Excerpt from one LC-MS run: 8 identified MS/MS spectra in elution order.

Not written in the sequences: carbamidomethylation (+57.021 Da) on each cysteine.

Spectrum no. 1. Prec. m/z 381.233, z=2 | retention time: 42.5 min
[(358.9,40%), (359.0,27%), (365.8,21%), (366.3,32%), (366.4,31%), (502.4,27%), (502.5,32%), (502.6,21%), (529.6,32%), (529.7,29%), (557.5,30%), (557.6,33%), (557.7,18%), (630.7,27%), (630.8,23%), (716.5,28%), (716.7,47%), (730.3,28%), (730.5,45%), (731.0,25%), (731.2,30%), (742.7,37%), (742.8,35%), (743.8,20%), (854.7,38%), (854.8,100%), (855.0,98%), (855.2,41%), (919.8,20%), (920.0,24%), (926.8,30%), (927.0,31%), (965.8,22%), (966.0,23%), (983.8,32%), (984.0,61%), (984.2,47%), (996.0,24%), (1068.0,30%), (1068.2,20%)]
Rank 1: MTAVVIK (prob. 90%)
Peak labels: 502.5 = b5, 529.6 = y5, 630.7 = y6

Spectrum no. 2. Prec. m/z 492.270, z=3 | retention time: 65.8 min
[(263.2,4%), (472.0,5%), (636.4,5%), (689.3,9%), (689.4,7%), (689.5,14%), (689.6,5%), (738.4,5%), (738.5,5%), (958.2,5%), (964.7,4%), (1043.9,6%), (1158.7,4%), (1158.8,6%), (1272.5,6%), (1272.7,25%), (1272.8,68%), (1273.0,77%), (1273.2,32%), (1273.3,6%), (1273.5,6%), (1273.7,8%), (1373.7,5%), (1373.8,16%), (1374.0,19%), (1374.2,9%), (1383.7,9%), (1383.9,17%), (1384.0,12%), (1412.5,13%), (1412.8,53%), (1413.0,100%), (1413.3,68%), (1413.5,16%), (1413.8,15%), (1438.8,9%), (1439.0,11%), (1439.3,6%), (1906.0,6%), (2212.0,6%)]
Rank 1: TTNDLLKPLNMSK (prob. 90%)
Peak labels: 689.5 = y6, 1043.9 = y9, 1158.8 = y10, 1273.0 = y11, 1374.0 = y12

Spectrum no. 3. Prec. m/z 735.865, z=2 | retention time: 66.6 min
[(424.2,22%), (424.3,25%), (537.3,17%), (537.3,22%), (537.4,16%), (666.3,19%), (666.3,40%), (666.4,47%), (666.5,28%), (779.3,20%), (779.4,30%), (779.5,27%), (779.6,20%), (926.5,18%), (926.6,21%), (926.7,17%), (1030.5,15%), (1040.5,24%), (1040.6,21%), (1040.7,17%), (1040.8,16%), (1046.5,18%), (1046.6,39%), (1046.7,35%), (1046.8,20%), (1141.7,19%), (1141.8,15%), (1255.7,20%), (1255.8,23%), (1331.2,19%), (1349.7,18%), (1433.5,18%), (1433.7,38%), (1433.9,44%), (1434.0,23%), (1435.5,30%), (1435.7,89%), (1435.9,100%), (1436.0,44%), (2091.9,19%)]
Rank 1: TNNTNFIEINYK (prob. 90%)
Peak labels: 424.3 = y3, 537.3 = y4, 666.4 = y5, 779.4 = y6, 926.6 = y7, 1030.5 = b9-NH3, 1040.5 = y8, 1141.7 = y9, 1255.8 = y10

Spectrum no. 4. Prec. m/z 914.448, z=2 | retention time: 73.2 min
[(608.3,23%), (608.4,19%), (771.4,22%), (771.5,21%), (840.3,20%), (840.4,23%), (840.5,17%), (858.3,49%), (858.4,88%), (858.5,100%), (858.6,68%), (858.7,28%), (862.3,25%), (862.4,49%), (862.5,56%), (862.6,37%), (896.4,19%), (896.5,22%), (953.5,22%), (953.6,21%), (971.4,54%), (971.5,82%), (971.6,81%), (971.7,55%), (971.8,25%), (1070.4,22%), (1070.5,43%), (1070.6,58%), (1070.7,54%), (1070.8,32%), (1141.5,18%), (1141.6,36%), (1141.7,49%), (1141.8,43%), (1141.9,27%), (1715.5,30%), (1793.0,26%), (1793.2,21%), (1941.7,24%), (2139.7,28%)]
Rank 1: TEDNNLAVISYGNVYR (prob. 90%)
Peak labels: 608.3 = y5, 771.4 = y6, 840.3 = b8-NH3 or y7-H2O, 858.5 = y7, 953.5 = b9-NH3 or y8-H2O, 971.5 = y8, 1070.6 = y9, 1141.7 = y10

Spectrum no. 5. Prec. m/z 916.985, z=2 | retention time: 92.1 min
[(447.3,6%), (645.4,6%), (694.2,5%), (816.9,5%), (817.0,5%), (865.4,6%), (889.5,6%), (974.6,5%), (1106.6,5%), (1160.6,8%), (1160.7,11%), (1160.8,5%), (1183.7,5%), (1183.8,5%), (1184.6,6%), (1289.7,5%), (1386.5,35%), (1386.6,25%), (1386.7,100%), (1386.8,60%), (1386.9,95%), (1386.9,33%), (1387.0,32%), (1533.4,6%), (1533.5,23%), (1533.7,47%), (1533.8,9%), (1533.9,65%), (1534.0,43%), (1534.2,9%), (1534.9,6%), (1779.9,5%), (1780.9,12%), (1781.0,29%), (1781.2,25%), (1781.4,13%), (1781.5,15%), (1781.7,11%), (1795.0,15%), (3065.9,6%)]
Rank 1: SIVFPEGESEIIQSVAK (prob. 90%)
Peak labels: 447.3 = b4, 694.2 = y13 2+, 817.0 = y15 2+, 974.6 = y9, 1160.7 = y11, 1289.7 = y12, 1386.7 = y13, 1533.9 = y14

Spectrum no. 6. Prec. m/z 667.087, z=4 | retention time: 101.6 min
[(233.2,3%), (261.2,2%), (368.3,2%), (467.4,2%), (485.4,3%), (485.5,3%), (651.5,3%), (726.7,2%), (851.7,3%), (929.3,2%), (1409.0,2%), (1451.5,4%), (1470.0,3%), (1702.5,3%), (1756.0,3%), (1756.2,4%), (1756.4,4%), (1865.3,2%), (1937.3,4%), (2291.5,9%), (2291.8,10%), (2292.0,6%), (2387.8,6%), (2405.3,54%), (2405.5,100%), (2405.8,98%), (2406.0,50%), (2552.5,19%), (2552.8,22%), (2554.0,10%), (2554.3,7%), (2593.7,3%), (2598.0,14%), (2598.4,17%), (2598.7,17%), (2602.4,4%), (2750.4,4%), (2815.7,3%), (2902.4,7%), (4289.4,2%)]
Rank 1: LFNDLLGHAYIDSNLFVDKNDNK (prob. 90%)
Peak labels: 851.7 = y22 3+, 1409.0 = y12, 1756.2 = y15, 2291.5 = y20, 2405.3 = y21 or b21, 2552.5 = y22

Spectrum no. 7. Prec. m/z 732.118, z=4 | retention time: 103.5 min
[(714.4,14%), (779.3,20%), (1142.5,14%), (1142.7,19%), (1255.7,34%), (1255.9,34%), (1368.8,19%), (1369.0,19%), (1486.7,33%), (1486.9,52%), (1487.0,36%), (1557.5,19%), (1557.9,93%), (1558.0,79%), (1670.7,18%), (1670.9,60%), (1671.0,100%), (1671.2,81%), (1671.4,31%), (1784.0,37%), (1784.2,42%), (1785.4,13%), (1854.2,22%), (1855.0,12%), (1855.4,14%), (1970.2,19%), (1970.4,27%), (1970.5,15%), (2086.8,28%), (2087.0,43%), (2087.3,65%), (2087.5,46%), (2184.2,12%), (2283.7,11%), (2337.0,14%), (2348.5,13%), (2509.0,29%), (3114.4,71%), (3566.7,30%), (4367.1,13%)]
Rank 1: KEENQIDVDALIAFQAEVEHEQELK (prob. 90%)
Peak labels: 714.4 = a6, 779.3 = y13 2+, 1142.7 = b10, 1255.7 = b11, 1368.8 = b12, 1486.9 = y12, 1557.9 = y13, 1671.0 = y14, 1784.2 = y15, 1785.4 = y15 iso1, 1970.4 = y17, 2184.2 = y19

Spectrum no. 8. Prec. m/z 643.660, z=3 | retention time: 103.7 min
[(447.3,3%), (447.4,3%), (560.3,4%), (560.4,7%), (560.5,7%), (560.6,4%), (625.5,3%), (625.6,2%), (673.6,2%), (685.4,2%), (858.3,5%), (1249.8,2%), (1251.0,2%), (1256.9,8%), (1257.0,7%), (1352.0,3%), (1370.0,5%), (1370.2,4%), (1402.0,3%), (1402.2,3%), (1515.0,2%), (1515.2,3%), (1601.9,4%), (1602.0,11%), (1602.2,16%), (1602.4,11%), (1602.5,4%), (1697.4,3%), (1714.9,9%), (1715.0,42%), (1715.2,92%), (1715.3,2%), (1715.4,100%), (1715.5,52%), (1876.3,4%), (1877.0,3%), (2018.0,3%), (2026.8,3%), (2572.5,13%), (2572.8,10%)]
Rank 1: TILSITHDMDEILNADK (prob. 90%)
Peak labels: 447.3 = y4, 560.5 = y5, 673.6 = y6, 685.4 = b12 2+, 858.3 = y15 2+, 1256.9 = b11, 1352.0 = b12-H2O, 1370.0 = b12, 1402.0 = y12, 1515.2 = y13, 1602.2 = y14, 1715.2 = y15

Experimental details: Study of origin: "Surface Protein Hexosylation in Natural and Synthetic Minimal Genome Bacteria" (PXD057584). Species in the dataset: Mycoplasmoides genitalium G37 and Mycoplasma mycoides subsp. capri str. GM12. Experimental condition: strain: JCVI-Syn3A; material: membrane-enriched cell fraction; genotype: synthetic minimal genome; medium: SP4 medium with 3 mg/mL maltose; time: stationary phase; extract: trypsin/Lys-C digest, C18 cleanup. The proteins were cleaved with trypsin. The mass spectrometer used for acquisition was LTQ Orbitrap Velos Pro. Expect fragment mass errors of up to 0.5 m/z.